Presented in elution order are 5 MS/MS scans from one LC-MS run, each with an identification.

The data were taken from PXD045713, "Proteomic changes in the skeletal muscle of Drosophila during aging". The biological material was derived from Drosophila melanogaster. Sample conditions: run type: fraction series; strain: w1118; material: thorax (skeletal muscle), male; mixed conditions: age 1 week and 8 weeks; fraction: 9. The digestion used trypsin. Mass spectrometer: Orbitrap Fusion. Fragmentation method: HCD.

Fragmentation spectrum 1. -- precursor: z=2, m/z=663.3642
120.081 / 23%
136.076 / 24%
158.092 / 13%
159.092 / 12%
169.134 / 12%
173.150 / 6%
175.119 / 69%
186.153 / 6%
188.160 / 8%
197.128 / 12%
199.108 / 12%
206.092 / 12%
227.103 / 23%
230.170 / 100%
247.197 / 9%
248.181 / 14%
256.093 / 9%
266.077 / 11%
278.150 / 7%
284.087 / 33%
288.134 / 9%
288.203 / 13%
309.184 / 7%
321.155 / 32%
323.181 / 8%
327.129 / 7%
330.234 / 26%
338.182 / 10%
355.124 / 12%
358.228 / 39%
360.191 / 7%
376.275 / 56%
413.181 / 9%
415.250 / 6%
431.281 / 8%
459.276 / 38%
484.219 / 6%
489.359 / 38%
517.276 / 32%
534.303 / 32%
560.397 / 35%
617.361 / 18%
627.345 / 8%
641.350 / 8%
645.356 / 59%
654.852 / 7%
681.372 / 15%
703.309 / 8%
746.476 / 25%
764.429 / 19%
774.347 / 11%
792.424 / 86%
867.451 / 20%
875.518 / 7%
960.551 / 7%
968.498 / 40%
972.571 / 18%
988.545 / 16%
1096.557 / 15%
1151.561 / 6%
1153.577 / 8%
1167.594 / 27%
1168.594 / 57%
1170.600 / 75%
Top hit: (+229.16)-QTWFPVYR [0.99]
Backbone bonds with an ion: 6 of 7 | Measured neutral mass: 1324.714 Da | Order not fixed by the main ion series: P5-V6
Assigned peaks:
120.081 / 23% (imm. F)
136.076 / 24% (imm. Y)
158.092 / 13% (y1-NH3)
159.092 / 12% (imm. W)
169.134 / 12% (int(PV-CO))
173.150 / 6% (none)
175.119 / 69% (y1)
186.153 / 6% (none)
188.160 / 8% (none)
197.128 / 12% (int(PV))
199.108 / 12% (none)
206.092 / 12% (none)
227.103 / 23% (none)
230.170 / 100% (cleaved tag)
247.197 / 9% (none)
248.181 / 14% (none)
256.093 / 9% (none)
266.077 / 11% (none)
278.150 / 7% (none)
284.087 / 33% (none)
288.134 / 9% (int(TW))
288.203 / 13% (none)
309.184 / 7% (none)
321.155 / 32% (y2-NH3)
323.181 / 8% (none)
327.129 / 7% (none)
330.234 / 26% (a1)
338.182 / 10% (y2)
355.124 / 12% (none)
358.228 / 39% (b1)
360.191 / 7% (int(PVY))
376.275 / 56% (none)
413.181 / 9% (none)
415.250 / 6% (none)
431.281 / 8% (a2)
459.276 / 38% (b2)
484.219 / 6% (none)
489.359 / 38% (none)
517.276 / 32% (y4-NH3)
534.303 / 32% (y4)
560.397 / 35% (none)
617.361 / 18% (a3)
627.345 / 8% (b3-H2O)
641.350 / 8% (none)
645.356 / 59% (b3)
654.852 / 7% (p-NH3++)
681.372 / 15% (y5)
703.309 / 8% (none)
746.476 / 25% (none)
764.429 / 19% (a4)
774.347 / 11% (none)
792.424 / 86% (b4)
867.451 / 20% (y6)
875.518 / 7% (none)
960.551 / 7% (a6)
968.498 / 40% (y7)
972.571 / 18% (none)
988.545 / 16% (b6)
1096.557 / 15% (none)
1151.561 / 6% (none)
1153.577 / 8% (none)
1167.594 / 27% (none)
1168.594 / 57% (none)
1170.600 / 75% (none)

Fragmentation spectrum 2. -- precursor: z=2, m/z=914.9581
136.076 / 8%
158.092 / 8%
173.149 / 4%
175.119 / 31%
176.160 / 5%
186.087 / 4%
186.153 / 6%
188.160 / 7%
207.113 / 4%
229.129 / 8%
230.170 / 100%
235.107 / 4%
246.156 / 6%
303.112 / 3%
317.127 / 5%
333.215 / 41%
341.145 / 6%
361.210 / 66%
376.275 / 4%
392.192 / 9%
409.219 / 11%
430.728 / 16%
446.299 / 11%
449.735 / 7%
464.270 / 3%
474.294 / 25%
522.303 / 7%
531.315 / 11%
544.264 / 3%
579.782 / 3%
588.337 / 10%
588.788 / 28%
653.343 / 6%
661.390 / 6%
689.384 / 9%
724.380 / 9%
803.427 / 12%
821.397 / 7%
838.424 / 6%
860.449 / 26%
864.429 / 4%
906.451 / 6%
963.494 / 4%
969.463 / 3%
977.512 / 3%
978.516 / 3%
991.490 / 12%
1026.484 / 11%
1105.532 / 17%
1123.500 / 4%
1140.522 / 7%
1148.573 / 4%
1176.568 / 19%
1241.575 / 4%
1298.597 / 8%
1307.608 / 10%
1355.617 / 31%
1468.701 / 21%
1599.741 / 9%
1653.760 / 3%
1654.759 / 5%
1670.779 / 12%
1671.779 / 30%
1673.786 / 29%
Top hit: (+229.16)-MLGGTNGMNAMIYAR [0.99]
Backbone bonds with an ion: 14 of 14 | Protein's organism: Drosophila melanogaster | Measured neutral mass: 1827.902 Da | Order not fixed by the main ion series: none
Assigned peaks:
136.076 / 8% (imm. Y)
158.092 / 8% (y1-NH3)
173.149 / 4% (none)
175.119 / 31% (y1)
176.160 / 5% (none)
186.087 / 4% (int(NA))
186.153 / 6% (none)
188.160 / 7% (none)
207.113 / 4% (int(YA-CO))
229.129 / 8% (y2-NH3)
230.170 / 100% (cleaved tag)
235.107 / 4% (int(YA))
246.156 / 6% (y2)
303.112 / 3% (int(NGM))
317.127 / 5% (int(MNA))
333.215 / 41% (a1)
341.145 / 6% (none)
361.210 / 66% (b1)
376.275 / 4% (none)
392.192 / 9% (y3-NH3)
409.219 / 11% (y3)
430.728 / 16% (none)
446.299 / 11% (a2)
449.735 / 7% (none)
464.270 / 3% (none)
474.294 / 25% (b2)
522.303 / 7% (y4)
531.315 / 11% (b3)
544.264 / 3% (none)
579.782 / 3% (none)
588.337 / 10% (b4)
588.788 / 28% (none)
653.343 / 6% (y5)
661.390 / 6% (a5)
689.384 / 9% (b5)
724.380 / 9% (y6)
803.427 / 12% (b6)
821.397 / 7% (y7-NH3)
838.424 / 6% (y7)
860.449 / 26% (b7)
864.429 / 4% (none)
906.451 / 6% (p-NH3++)
963.494 / 4% (a8)
969.463 / 3% (y8)
977.512 / 3% (none)
978.516 / 3% (none)
991.490 / 12% (b8)
1026.484 / 11% (y9)
1105.532 / 17% (b9)
1123.500 / 4% (y10-NH3)
1140.522 / 7% (y10)
1148.573 / 4% (a10)
1176.568 / 19% (b10)
1241.575 / 4% (y11)
1298.597 / 8% (y12)
1307.608 / 10% (b11)
1355.617 / 31% (y13)
1468.701 / 21% (y14)
1599.741 / 9% (none)
1653.760 / 3% (none)
1654.759 / 5% (none)
1670.779 / 12% (none)
1671.779 / 30% (none)
1673.786 / 29% (none)

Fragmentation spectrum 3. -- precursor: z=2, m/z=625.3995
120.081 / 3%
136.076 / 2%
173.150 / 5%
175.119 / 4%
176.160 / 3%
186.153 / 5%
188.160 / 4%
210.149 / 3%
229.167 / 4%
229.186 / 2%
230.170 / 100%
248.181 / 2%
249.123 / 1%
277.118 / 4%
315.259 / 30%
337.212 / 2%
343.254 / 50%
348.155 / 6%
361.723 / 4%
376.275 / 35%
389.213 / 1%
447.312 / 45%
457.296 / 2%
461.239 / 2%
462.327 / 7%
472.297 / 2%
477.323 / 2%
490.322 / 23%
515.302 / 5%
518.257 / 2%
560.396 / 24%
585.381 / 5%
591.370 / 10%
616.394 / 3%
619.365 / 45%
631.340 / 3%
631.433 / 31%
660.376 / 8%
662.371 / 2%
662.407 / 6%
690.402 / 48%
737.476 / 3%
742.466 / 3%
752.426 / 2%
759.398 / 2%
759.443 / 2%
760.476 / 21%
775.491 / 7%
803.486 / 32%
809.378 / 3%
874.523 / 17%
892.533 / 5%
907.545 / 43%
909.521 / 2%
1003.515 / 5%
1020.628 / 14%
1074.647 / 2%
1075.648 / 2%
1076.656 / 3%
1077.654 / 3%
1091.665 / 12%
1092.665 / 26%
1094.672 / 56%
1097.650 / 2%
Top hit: (+229.16)-LFEAIAK(+229.16) [0.99]
Backbone bonds with an ion: 6 of 6 | Protein's organism: Drosophila melanogaster | Measured neutral mass: 1248.784 Da | Order not fixed by the main ion series: none
Assigned peaks:
120.081 / 3% (imm. F)
136.076 / 2% (none)
173.150 / 5% (none)
175.119 / 4% (none)
176.160 / 3% (none)
186.153 / 5% (none)
188.160 / 4% (none)
210.149 / 3% (none)
229.167 / 4% (none)
229.186 / 2% (none)
230.170 / 100% (cleaved tag)
248.181 / 2% (none)
249.123 / 1% (int(FE-CO))
277.118 / 4% (int(FE))
315.259 / 30% (a1)
337.212 / 2% (none)
343.254 / 50% (b1)
348.155 / 6% (int(FEA))
361.723 / 4% (none)
376.275 / 35% (y1)
389.213 / 1% (none)
447.312 / 45% (y2)
457.296 / 2% (none)
461.239 / 2% (int(FEAI))
462.327 / 7% (a2)
472.297 / 2% (none)
477.323 / 2% (none)
490.322 / 23% (b2)
515.302 / 5% (none)
518.257 / 2% (none)
560.396 / 24% (y3)
585.381 / 5% (none)
591.370 / 10% (a3)
616.394 / 3% (p-H2O++)
619.365 / 45% (b3)
631.340 / 3% (none)
631.433 / 31% (y4)
660.376 / 8% (none)
662.371 / 2% (none)
662.407 / 6% (a4)
690.402 / 48% (b4)
737.476 / 3% (none)
742.466 / 3% (y5-H2O)
752.426 / 2% (none)
759.398 / 2% (none)
759.443 / 2% (none)
760.476 / 21% (y5)
775.491 / 7% (a5)
803.486 / 32% (b5)
809.378 / 3% (none)
874.523 / 17% (b6)
892.533 / 5% (none)
907.545 / 43% (y6)
909.521 / 2% (none)
1003.515 / 5% (none)
1020.628 / 14% (none)
1074.647 / 2% (none)
1075.648 / 2% (none)
1076.656 / 3% (none)
1077.654 / 3% (none)
1091.665 / 12% (none)
1092.665 / 26% (none)
1094.672 / 56% (none)
1097.650 / 2% (none)

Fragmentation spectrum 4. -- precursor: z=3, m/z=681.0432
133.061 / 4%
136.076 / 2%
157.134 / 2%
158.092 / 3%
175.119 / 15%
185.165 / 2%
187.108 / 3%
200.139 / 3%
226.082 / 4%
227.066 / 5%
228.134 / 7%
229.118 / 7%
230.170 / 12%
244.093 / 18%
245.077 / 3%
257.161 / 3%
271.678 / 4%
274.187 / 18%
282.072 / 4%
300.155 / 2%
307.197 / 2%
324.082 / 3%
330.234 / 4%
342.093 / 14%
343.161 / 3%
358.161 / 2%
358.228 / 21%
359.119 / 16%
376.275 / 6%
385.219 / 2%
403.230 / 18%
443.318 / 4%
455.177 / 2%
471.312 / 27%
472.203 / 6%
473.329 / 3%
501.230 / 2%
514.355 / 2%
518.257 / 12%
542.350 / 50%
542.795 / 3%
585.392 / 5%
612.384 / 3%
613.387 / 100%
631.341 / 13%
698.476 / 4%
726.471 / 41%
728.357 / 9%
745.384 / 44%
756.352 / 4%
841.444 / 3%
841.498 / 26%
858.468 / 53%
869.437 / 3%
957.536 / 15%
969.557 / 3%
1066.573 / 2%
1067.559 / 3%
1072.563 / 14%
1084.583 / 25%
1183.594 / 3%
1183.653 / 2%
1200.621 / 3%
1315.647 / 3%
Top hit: (+229.16)-QIAAIDQDVINLDEVR [0.99]
Backbone bonds with an ion: 15 of 15 | Protein's organism: Drosophila melanogaster | Measured neutral mass: 2040.108 Da | Order not fixed by the main ion series: none
Assigned peaks:
133.061 / 4% (none)
136.076 / 2% (none)
157.134 / 2% (none)
158.092 / 3% (y1-NH3)
175.119 / 15% (y1)
185.165 / 2% (none)
187.108 / 3% (none)
200.139 / 3% (int(IN-CO))
226.082 / 4% (none)
227.066 / 5% (int(DE-H2O))
228.134 / 7% (int(IN))
229.118 / 7% (int(ID))
230.170 / 12% (cleaved tag)
244.093 / 18% (int(DQ))
245.077 / 3% (int(DE))
257.161 / 3% (y2-NH3)
271.678 / 4% (none)
274.187 / 18% (y2)
282.072 / 4% (none)
300.155 / 2% (int(AID))
307.197 / 2% (none)
324.082 / 3% (none)
330.234 / 4% (a1)
342.093 / 14% (none)
343.161 / 3% (int(QDV))
358.161 / 2% (int(LDE))
358.228 / 21% (b1)
359.119 / 16% (int(DQD))
376.275 / 6% (none)
385.219 / 2% (y3-H2O)
403.230 / 18% (y3)
443.318 / 4% (a2)
455.177 / 2% (none)
471.312 / 27% (b2)
472.203 / 6% (int(IDQD))
473.329 / 3% (none)
501.230 / 2% (y4-NH3)
514.355 / 2% (a3)
518.257 / 12% (y4)
542.350 / 50% (b3)
542.795 / 3% (none)
585.392 / 5% (a4)
612.384 / 3% (none)
613.387 / 100% (b4)
631.341 / 13% (y5)
698.476 / 4% (a5)
726.471 / 41% (b5)
728.357 / 9% (y6-NH3)
745.384 / 44% (y6)
756.352 / 4% (none)
841.444 / 3% (y7-NH3)
841.498 / 26% (b6)
858.468 / 53% (y7)
869.437 / 3% (none)
957.536 / 15% (y8)
969.557 / 3% (b7)
1066.573 / 2% (b8-H2O)
1067.559 / 3% (b8-NH3)
1072.563 / 14% (y9)
1084.583 / 25% (b8)
1183.594 / 3% (y10-NH3)
1183.653 / 2% (b9)
1200.621 / 3% (y10)
1315.647 / 3% (y11)

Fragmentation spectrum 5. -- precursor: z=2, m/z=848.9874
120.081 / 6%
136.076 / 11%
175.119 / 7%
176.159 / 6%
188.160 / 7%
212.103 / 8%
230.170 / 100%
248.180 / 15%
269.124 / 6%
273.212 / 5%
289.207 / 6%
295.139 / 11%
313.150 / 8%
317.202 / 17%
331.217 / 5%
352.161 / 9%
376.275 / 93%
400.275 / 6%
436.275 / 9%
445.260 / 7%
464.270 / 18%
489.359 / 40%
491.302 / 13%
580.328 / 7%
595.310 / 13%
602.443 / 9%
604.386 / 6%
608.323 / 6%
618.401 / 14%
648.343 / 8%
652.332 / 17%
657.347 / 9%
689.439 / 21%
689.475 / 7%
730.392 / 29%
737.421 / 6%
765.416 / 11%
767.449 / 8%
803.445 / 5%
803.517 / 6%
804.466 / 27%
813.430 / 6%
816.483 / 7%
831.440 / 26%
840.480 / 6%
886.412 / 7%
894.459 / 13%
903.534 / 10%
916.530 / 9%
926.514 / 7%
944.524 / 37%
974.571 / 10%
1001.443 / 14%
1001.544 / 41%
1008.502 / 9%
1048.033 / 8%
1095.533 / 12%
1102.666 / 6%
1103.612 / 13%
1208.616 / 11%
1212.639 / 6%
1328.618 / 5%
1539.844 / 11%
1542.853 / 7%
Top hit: (+229.16)-SFMGLENSLIK(+229.16) [0.99]
Backbone bonds with an ion: 10 of 10 | Measured neutral mass: 1695.960 Da | Order not fixed by the main ion series: none
Assigned peaks:
120.081 / 6% (imm. F)
136.076 / 11% (none)
175.119 / 7% (none)
176.159 / 6% (none)
188.160 / 7% (none)
212.103 / 8% (none)
230.170 / 100% (cleaved tag)
248.180 / 15% (none)
269.124 / 6% (none)
273.212 / 5% (none)
289.207 / 6% (a1)
295.139 / 11% (none)
313.150 / 8% (none)
317.202 / 17% (b1)
331.217 / 5% (none)
352.161 / 9% (none)
376.275 / 93% (y1)
400.275 / 6% (none)
436.275 / 9% (a2)
445.260 / 7% (none)
464.270 / 18% (b2)
489.359 / 40% (y2)
491.302 / 13% (none)
580.328 / 7% (none)
595.310 / 13% (b3)
602.443 / 9% (y3)
604.386 / 6% (none)
608.323 / 6% (none)
618.401 / 14% (none)
648.343 / 8% (none)
652.332 / 17% (b4)
657.347 / 9% (none)
689.439 / 21% (none)
689.475 / 7% (y4)
730.392 / 29% (none)
737.421 / 6% (a5)
765.416 / 11% (b5)
767.449 / 8% (none)
803.445 / 5% (none)
803.517 / 6% (y5)
804.466 / 27% (none)
813.430 / 6% (none)
816.483 / 7% (none)
831.440 / 26% (none)
840.480 / 6% (p-NH3++)
886.412 / 7% (none)
894.459 / 13% (b6)
903.534 / 10% (none)
916.530 / 9% (none)
926.514 / 7% (none)
944.524 / 37% (none)
974.571 / 10% (none)
1001.443 / 14% (none)
1001.544 / 41% (none)
1008.502 / 9% (b7)
1048.033 / 8% (none)
1095.533 / 12% (b8)
1102.666 / 6% (y8)
1103.612 / 13% (none)
1208.616 / 11% (b9)
1212.639 / 6% (none)
1328.618 / 5% (none)
1539.844 / 11% (none)
1542.853 / 7% (none)